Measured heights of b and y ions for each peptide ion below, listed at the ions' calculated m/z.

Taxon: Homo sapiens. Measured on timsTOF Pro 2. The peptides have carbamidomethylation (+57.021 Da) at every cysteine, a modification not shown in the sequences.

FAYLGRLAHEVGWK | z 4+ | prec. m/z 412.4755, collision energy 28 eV
picco 333.192: 413 <y2>
picco 378.195: 542 <y6^2>
picco 390.214: 792 <y3>
picco 411.237: 530 <b7^2>
picco 413.714: 297 <y7^2>
picco 489.282: 551 <y4>
picco 576.817: 999 <y10^2>
picco 618.325: 711 <y5>
picco 633.359: 698 <y11^2>
picco 708.383: 357 <b6>
picco 755.383: 319 <y6>
picco 821.467: 271 <b7>
picco 1095.606: 310 <y9>

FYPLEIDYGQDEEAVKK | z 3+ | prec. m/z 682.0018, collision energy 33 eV
picco 275.208: 490 <y2>
picco 311.139: 570 <b2>
picco 374.276: 461 <y3>
picco 408.192: 200 <b3>
picco 473.746: 193 <y8^2>
picco 574.356: 334 <y5>
picco 583.788: 381 <y10^2>
picco 641.302: 272 <y11^2>
picco 697.844: 178 <y12^2>
picco 703.398: 349 <y6>
picco 762.365: 258 <y13^2>
picco 818.425: 323 <y7>
picco 818.907: 705 <y14^2>
picco 867.433: 999 <y15^2>
picco 946.484: 200 <y8>
picco 949.446: 352 <b16^2>
picco 1003.505: 203 <y9>
picco 1166.569: 392 <y10>
picco 1281.596: 193 <y11>
picco 1394.680: 370 <y12>
picco 1523.722: 80 <y13>

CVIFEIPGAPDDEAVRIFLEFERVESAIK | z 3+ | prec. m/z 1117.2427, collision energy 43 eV
picco 418.266: 999 <y4>
picco 520.259: 444 <b4>
picco 649.301: 777 <b5>
picco 762.385: 921 <b6>
picco 1294.671: 966 <y23^2>
picco 1351.213: 611 <y24^2>

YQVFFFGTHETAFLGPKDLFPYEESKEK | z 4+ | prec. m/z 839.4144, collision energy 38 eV
picco 276.155: 175 <y2>
picco 292.129: 999 <b2>
picco 391.198: 355 <b3>
picco 404.250: 122 <y3>
picco 491.282: 103 <y4>
picco 505.245: 166 <y8^2>
picco 538.266: 235 <b4>
picco 578.780: 129 <y9^2>
picco 620.325: 305 <y5>
picco 628.790: 195 <b10^2>
picco 685.334: 105 <b5>
picco 714.833: 135 <b12^2>
picco 749.368: 238 <y6>
picco 805.409: 113 <y13^2>
picco 833.920: 89 <y14^2>
picco 844.909: 199 <b14^2>
picco 890.462: 173 <y15^2>
picco 912.431: 134 <y7>
picco 963.996: 269 <y16^2>
picco 999.515: 240 <y17^2>
picco 1009.484: 236 <y8>
picco 1050.038: 212 <y18^2>
picco 1100.049: 108 <b19^2>
picco 1114.560: 197 <y19^2>
picco 1156.552: 137 <y9>
picco 1173.583: 163 <b20^2>
picco 1183.089: 129 <y20^2>
picco 1233.613: 96 <y21^2>
picco 1262.124: 156 <y22^2>
picco 1269.636: 142 <y10>
picco 1335.658: 74 <y23^2>
picco 1384.663: 111 <y11>
picco 1409.192: 127 <y24^2>
picco 1512.758: 15 <y12>

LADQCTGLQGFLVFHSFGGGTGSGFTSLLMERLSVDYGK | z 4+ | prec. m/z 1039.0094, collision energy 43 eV
picco 367.198: 674 <y3>
picco 391.208: 76 <y7^2>
picco 428.214: 779 <b4>
picco 482.225: 833 <y4>
picco 588.245: 757 <b5>
picco 599.300: 999 <y10^2>
picco 859.398: 431 <b8>
picco 937.510: 325 <y8>
picco 961.467: 522 <b17^2>
picco 987.456: 643 <b9>
picco 1046.999: 726 <b20^2>
picco 1059.530: 507 <y20^2>
picco 1088.041: 288 <y21^2>
picco 1116.552: 605 <y22^2>
picco 1191.546: 666 <b11>
picco 1197.593: 91 <y10>
picco 1233.602: 863 <y24^2>
picco 1304.630: 598 <b12>
picco 1403.699: 651 <b13>

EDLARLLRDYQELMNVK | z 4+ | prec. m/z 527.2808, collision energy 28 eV
picco 358.161: 344 <b3>
picco 491.265: 517 <y4>
picco 604.349: 413 <y5>
picco 623.333: 689 <b10^2>
picco 687.362: 785 <b11^2>
picco 733.391: 730 <y6>
picco 751.884: 586 <b12^2>
picco 873.946: 999 <b14^2>

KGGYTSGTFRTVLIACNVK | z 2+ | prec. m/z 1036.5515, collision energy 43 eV
picco 520.255: 999 <y4>
picco 591.292: 538 <y5>
picco 704.376: 711 <y6>
picco 1368.727: 221 <b13>
picco 1552.848: 557 <b15>